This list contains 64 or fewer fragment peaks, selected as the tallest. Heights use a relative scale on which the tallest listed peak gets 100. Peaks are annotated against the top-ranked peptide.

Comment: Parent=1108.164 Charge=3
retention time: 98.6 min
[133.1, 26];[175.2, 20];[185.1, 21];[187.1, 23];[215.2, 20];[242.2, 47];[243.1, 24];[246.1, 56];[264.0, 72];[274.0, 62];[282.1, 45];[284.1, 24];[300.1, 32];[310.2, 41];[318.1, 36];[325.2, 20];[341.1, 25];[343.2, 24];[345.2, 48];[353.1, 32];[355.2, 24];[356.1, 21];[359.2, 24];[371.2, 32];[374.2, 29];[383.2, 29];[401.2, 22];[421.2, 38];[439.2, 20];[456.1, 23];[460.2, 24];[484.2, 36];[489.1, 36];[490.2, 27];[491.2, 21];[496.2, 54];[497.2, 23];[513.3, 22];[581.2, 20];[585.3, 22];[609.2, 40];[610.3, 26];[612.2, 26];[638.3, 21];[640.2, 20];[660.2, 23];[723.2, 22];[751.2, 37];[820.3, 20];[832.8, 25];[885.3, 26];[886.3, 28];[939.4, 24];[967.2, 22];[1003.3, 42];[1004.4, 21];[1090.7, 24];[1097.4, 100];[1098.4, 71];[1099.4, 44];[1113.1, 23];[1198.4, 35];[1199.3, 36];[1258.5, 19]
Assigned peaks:
310.2	y2 +YK
439.2	y3 +E
496.2	y4 +G
609.2	y5 +L
885.3	y7 +FE
1097.4	y9 +PD
1198.4	y10 +T
274.0	b2 +C(cam)I
421.2	b3 +F
581.2	b4 +C(cam)
638.3	b5 +G
751.2	b6 +L
456.1	b7++ +C(cam)
585.3	b9++ +EE
886.3	b15++
246.1	a2
497.2	y4 M+1
1098.4	y9 M+1
Best match: C(cam)IFC(cam)GLC(cam)EEAC(cam)PTTAIQLTPDFELGEYK
Estimated probability: 0.90
Modifications: carbamidomethylation on C1, carbamidomethylation on C4, carbamidomethylation on C7 and carbamidomethylation on C11
Formula: C144H220N34O48S4
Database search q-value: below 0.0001

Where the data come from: The sample was obtained from Salmonella phage SPN3US. The sample: material: cells; medium: M9CA medium with glucose. The sample was digested using trypsin. Acquired on Orbitrap Fusion Lumos. Fragment m/z values are accurate only to about 0.5.